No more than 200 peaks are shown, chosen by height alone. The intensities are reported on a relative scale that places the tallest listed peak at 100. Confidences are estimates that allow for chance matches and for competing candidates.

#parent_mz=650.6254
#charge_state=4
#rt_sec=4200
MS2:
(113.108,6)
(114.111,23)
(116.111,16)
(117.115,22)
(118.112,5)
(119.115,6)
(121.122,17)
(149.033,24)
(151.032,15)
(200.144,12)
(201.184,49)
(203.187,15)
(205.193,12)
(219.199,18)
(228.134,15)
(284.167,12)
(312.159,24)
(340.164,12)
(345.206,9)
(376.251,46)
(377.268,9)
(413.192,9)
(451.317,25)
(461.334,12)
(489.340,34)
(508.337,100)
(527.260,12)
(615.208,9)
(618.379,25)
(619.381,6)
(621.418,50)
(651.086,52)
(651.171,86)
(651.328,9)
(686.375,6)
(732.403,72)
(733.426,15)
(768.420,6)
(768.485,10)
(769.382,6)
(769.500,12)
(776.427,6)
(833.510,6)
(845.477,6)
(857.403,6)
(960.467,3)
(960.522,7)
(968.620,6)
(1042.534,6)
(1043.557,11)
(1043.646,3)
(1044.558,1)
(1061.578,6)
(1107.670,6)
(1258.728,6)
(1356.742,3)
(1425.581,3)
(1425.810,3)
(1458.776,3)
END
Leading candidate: [iTRAQ8plex]-AIENIDTLTNLESLFLGK[iTRAQ8plex] (0.99)
Precursor mass error: -0.2 ppm
Explained intensity: 51%
Bonds covered: 12 of 17
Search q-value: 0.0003
Species: Homo sapiens
Residues whose order the peaks leave open: I5-D6, T9-E12, S13-L14
Marked peaks:
m/z 113.108: tag reporter
m/z 114.111: tag reporter
m/z 116.111: tag reporter
m/z 117.115: tag reporter
m/z 118.112: tag reporter
m/z 119.115: tag reporter
m/z 121.122: tag reporter
m/z 228.134: internal NI
m/z 376.251: b1
m/z 451.317: y1
m/z 461.334: a2
m/z 489.340: b2
m/z 508.337: y2
m/z 618.379: b3
m/z 619.381: b3 13C
m/z 621.418: y3
m/z 732.403: b4
m/z 768.485: y4
m/z 960.522: b6
m/z 968.620: y6
m/z 1043.557: b7-H2O
m/z 1044.558: b7-H2O 13C
m/z 1061.578: b7
m/z 1425.810: y10

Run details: Sample species: Homo sapiens. Cell lysate proteins digested and fractionated (apparently cation exchange, CEX fractions); 85 min LC gradient on a TripleTOF 5600. Sample conditions: strain: Calu-3; material: cells. Proteins were digested with trypsin. Acquisition was done on TripleTOF 5600.